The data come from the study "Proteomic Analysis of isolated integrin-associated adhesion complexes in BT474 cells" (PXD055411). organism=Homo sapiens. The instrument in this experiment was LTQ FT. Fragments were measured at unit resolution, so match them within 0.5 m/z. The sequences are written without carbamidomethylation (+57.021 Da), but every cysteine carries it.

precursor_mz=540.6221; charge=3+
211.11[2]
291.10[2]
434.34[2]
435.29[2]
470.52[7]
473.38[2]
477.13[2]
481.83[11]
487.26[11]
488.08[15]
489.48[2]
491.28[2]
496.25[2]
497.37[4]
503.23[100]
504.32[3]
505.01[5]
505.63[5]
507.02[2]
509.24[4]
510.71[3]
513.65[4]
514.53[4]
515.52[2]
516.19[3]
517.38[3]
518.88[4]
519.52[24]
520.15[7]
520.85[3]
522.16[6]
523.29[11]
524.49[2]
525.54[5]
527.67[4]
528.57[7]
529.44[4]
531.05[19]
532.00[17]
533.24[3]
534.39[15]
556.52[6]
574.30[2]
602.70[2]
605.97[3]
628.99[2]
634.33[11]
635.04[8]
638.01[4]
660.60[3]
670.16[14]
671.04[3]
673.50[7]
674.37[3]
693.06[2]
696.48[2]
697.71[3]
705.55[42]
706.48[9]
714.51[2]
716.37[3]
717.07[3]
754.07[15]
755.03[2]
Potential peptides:
1) LPAAGVGDM[+15.9949]VMATVKK[+15.9949]	80%
2) LPAAGVGDMVM[+15.9949]ATVKK[+15.9949]	20%
Protein match: Large ribosomal subunit protein uL14 (RPL23, P62829)
Position in protein: 52-67
Organism: Homo sapiens
Neutral mass: 1618.844 Da
What each peak is (best match): [(503.23, "y15+++"), (509.24, "b6"), (605.97, "y11++"), (634.33, "y12++"), (670.16, "y13++"), (705.55, "y14++"), (754.07, "y15++")]